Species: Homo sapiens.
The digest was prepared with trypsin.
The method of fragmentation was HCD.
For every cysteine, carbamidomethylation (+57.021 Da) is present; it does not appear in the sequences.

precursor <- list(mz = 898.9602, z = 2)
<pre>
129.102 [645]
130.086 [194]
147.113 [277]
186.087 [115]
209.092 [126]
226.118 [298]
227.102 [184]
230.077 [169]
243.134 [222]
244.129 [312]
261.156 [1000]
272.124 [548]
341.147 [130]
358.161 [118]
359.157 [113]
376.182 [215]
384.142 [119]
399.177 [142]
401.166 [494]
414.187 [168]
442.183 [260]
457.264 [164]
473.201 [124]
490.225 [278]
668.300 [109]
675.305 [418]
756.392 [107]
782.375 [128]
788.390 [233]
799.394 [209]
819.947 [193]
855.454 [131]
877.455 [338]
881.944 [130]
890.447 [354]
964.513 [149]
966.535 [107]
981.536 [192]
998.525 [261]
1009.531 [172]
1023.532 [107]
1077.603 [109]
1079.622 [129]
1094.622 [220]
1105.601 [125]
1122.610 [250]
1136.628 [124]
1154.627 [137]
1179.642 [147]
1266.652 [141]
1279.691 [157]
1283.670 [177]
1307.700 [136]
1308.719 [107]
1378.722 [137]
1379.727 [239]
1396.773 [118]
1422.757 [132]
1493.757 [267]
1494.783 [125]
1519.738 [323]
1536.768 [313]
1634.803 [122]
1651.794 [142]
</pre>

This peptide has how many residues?
15 amino acid residues.

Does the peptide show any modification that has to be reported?
Yes, the following: carbamylation on the N-terminus.

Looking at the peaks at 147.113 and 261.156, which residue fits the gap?
Subtraction gives 114.043, which matches the residue mass of asparagine (N) (114.043).

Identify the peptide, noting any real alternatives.
[+43.0058]-DLEIERPILGQNDNK
Certainty: near certain, 99%

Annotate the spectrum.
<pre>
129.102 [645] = y1-H2O
130.086 [194] = y1-NH3
147.113 [277] = y1
186.087 [115] = int GQ
209.092 [126] = unknown
226.118 [298] = unknown
227.102 [184] = unknown
230.077 [169] = int ND
243.134 [222] = int LE
244.129 [312] = a2
261.156 [1000] = y2
272.124 [548] = b2
341.147 [130] = unknown
358.161 [118] = unknown
359.157 [113] = y3-NH3
376.182 [215] = y3
384.142 [119] = unknown
399.177 [142] = unknown
401.166 [494] = b3
414.187 [168] = unknown
442.183 [260] = unknown
457.264 [164] = unknown
473.201 [124] = y4-NH3
490.225 [278] = y4
668.300 [109] = unknown
675.305 [418] = y6
756.392 [107] = unknown
782.375 [128] = b6-NH3
788.390 [233] = y7
799.394 [209] = b6
819.947 [193] = y14++
855.454 [131] = unknown
877.455 [338] = unknown
881.944 [130] = unknown
890.447 [354] = parent-NH3++
964.513 [149] = unknown
966.535 [107] = unknown
981.536 [192] = a8
998.525 [261] = y9
1009.531 [172] = b8
1023.532 [107] = unknown
1077.603 [109] = unknown
1079.622 [129] = unknown
1094.622 [220] = a9
1105.601 [125] = unknown
1122.610 [250] = b9
1136.628 [124] = unknown
1154.627 [137] = y10
1179.642 [147] = b10
1266.652 [141] = y11-NH3
1279.691 [157] = unknown
1283.670 [177] = y11
1307.700 [136] = b11
1308.719 [107] = unknown
1378.722 [137] = unknown
1379.727 [239] = y12-NH3
1396.773 [118] = unknown
1422.757 [132] = unknown
1493.757 [267] = unknown
1494.783 [125] = unknown
1519.738 [323] = b13-NH3
1536.768 [313] = b13
1634.803 [122] = unknown
1651.794 [142] = unknown
</pre>

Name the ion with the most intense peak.
The ion observed at m/z 261.156 is y2. It represents the last 2 residues (NK), charge 1+.

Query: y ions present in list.
y1, y2, y3, y4, y6, y7, y9, y10, y11 and y14.

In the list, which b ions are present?
b2, b3, b6, b8, b9, b10, b11 and b13.

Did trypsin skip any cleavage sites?
The peptide contains none.